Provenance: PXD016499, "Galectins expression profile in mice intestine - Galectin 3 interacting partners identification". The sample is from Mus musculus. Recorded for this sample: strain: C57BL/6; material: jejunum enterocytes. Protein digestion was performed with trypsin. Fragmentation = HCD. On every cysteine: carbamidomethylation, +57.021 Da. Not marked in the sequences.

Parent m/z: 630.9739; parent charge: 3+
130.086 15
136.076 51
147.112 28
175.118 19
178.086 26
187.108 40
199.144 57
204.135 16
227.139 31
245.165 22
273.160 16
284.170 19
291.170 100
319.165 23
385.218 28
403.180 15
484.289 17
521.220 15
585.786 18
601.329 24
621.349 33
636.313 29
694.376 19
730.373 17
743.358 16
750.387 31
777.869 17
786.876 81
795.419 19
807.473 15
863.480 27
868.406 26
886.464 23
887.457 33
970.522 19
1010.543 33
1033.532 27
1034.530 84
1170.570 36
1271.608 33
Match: [Acetyl]-IYSDVTCFLEHVTHK 80%
Precursor neutral mass: 1889.900 Da
Fragment assignments: {"y1": 147.11, "y2": 284.17, "y3": 385.22, "y4": 484.29, "y5": 621.35, "y6": 750.39, "y7": 863.48, "y8": 1010.54, "y9": 1170.57, "y9^2+": 585.79, "y10": 1271.61, "y10^2+": 636.31, "y12^2+": 743.36, "y13^2+": 786.88, "y14^2+": 868.41, "b2": 319.17, "b4": 521.22, "y1-NH3": 130.09, "y13-H2O^2+": 777.87, "a2": 291.17, "int. SDVT": 403.18, "Imm-Y": 136.08}